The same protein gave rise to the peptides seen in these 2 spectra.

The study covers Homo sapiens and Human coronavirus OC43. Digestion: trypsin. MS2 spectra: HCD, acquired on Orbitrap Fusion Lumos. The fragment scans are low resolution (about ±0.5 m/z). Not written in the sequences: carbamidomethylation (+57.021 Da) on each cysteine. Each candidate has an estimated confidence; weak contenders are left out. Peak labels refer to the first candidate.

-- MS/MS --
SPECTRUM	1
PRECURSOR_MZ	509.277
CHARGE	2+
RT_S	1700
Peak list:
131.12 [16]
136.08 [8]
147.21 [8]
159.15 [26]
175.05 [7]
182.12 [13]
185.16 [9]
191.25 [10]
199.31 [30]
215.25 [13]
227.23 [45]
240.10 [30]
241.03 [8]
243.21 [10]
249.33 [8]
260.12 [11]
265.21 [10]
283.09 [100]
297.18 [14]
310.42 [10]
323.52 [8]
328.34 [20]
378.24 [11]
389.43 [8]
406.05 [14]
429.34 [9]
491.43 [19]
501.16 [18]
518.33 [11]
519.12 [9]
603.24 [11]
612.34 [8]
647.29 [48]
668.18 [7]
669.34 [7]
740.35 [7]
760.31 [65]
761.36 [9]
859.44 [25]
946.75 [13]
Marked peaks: 147.21 (y1 +K), 260.12 (y2 +L), 389.43 (y3 +E), 518.33 (y4 +E), 647.29 (y5 +E), 760.31 (y6 +L), 859.44 (y7 +V), 159.15 (b2 +AS), 243.21 (y2-NH3), 240.10 (b3-H2O), 740.35 (b7-H2O), 131.12 (a2), 761.36 (y6 iso1)
Putative peptide: ASVLEEELK
Estimated confidence: firm
Not ruled out: none in contention

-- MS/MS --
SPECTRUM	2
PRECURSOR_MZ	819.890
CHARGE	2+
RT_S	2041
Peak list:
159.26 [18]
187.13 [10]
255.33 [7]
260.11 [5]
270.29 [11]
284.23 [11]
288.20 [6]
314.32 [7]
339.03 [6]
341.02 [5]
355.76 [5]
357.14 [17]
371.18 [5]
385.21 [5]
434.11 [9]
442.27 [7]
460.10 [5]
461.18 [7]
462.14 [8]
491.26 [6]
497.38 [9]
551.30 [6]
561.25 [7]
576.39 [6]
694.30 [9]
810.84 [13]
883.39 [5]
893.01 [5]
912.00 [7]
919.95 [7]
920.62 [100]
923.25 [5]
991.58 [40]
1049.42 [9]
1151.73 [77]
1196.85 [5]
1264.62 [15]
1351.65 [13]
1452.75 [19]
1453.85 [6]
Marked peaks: 694.30 (y5), 920.62 (y7 +PE), 991.58 (y8 +A), 1151.73 (y9 +C), 576.39 (y9++), 1264.62 (y10 +L), 1452.75 (y12 +TS), 187.13 (b2 +SV), 385.21 (y3-NH3), 357.14 (b4-H2O), 159.26 (a2), 260.11 (a3), 270.29 (y2-H2O or b3-H2O), 1351.65 (y11 or b12), 810.84 (prec-H2O++), 1453.85 (y12 iso1)
Putative peptide: SVTSLCAPEYENIR
Estimated confidence: firm
Not ruled out: none in contention

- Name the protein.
  FYVE, RhoGEF and PH domain-containing protein 6 (FGD6, Q6ZV73, Homo sapiens).

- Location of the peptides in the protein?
  ASVLEEELK (176-184), SVTSLCAPEYENIR (739-752).

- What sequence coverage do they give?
  The protein has 1430 residues and they cover 23 of them (2%).